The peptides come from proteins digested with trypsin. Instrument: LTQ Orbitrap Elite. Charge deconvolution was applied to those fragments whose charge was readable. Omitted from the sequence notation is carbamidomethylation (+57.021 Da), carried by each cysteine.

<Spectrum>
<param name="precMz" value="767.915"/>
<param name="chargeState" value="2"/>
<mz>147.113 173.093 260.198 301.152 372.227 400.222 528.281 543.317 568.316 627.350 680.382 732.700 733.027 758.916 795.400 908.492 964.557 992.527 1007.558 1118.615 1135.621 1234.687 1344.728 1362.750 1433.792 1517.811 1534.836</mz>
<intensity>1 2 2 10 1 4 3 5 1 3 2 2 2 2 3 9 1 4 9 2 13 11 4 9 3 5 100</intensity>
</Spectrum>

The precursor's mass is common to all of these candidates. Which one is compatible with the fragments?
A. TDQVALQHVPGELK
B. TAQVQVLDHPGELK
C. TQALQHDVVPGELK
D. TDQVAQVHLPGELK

Answer B: TAQVQVLDHPGELK.

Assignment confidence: high
Fragment matches: 1534.836 [precursor]; 1135.621 [y10]; 1234.687 [y11]; 301.152 [b3]; 1007.558 [y9]; 1362.750 [y12]; 908.492 [y8]; 543.317 [y5]; 1344.728 [y12-H2O]; 992.527 [b9]; 400.222 [b4]; 795.400 [y7]; 627.350 [b6]; 528.281 [b5]; 1433.792 [y13]; 680.382 [y6]; 758.916 [precursor-H2O++]; 260.198 [y2]; 173.093 [b2]; 372.227 [a4]; 568.316 [y10++]; 147.113 [y1]